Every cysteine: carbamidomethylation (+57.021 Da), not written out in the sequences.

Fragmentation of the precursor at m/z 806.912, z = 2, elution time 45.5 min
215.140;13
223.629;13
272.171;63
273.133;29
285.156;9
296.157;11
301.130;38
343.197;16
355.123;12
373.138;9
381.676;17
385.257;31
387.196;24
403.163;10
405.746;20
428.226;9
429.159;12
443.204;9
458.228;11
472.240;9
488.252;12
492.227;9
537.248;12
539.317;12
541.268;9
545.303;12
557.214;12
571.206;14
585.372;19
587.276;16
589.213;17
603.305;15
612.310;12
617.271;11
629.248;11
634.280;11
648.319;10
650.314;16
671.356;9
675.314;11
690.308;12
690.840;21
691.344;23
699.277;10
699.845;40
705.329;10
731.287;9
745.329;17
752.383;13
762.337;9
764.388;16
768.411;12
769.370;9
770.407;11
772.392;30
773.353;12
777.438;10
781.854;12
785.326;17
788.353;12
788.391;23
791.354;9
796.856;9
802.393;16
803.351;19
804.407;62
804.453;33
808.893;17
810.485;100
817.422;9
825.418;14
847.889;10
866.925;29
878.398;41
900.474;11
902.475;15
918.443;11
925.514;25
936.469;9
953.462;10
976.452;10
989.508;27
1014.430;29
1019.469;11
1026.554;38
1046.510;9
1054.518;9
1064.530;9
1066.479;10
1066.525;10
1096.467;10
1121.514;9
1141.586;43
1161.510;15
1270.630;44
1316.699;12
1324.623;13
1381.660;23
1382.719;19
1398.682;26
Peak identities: 215.14 b2, 272.17 y2, 343.20 b3, 355.12 internal QED-H2O, 373.14 internal QED, 385.26 y3, 405.75 y7++, 429.16 internal DTDP, 472.24 b4, 539.32 internal PQSLI, 585.37 y5, 587.28 b5, 690.84 y12-H2O++, 691.34 y12-NH3++, 699.85 y12++, 785.33 b7-H2O, 803.35 b7, 810.49 y7, 925.51 y8, 1026.55 y9, 1141.59 y10, 1270.63 y11, 1324.62 b12-NH3, 1381.66 y12-NH3, 1398.68 y12
Peptide: TIQEDTDPQSLIPR [0.99]
PTMs: none
Theoretical neutral mass: 1611.8104 Da
Intensity explained: 38%
Bond coverage: 9 of 13
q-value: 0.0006
Specificity: one end was not made by the enzyme
Order not shown by the fragments: T1-I2, P8-Q9, S10-L11, P13-R14

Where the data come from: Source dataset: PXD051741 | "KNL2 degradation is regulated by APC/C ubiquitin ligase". The specimen is from Arabidopsis thaliana. Sample details: extract: IgG bead affinity purification, in-gel tryptic digest. The proteins were cleaved with trypsin. These spectra were measured on maXis.